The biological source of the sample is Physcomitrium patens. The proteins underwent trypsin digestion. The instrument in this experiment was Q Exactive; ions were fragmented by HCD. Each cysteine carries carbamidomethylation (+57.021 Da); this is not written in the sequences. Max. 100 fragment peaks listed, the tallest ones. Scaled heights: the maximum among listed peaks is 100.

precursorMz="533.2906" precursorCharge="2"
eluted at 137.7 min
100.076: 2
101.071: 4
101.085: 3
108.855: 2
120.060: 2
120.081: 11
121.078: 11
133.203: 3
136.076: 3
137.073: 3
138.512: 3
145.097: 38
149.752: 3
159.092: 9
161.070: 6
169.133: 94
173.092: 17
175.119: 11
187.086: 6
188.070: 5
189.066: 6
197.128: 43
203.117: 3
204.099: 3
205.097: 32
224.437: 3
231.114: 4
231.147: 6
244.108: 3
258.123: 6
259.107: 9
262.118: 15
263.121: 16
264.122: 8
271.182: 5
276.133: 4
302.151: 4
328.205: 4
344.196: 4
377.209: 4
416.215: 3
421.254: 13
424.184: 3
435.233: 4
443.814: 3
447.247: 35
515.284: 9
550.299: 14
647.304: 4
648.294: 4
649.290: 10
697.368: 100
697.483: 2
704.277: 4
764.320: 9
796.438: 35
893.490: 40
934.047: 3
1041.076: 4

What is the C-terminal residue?
R = arginine.

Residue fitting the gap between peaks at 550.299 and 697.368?
The gap equals 147.069 and corresponds to phenylalanine (F), which has a residue mass of 147.068.

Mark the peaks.
175.119 y1 | 421.254 y3 | 550.299 y4 | 697.368 y5 | 796.438 y6 | 893.490 y7 | 447.247 y7^2 | 173.092 b2 | 145.097 a2 | 169.133 int. PV-CO | 197.128 int. PV | 344.196 int. PVF | 424.184 int. FEF | 120.081 imm F

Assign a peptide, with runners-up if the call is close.
TAPVFEFVR
Confidence: 99%

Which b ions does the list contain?
b2.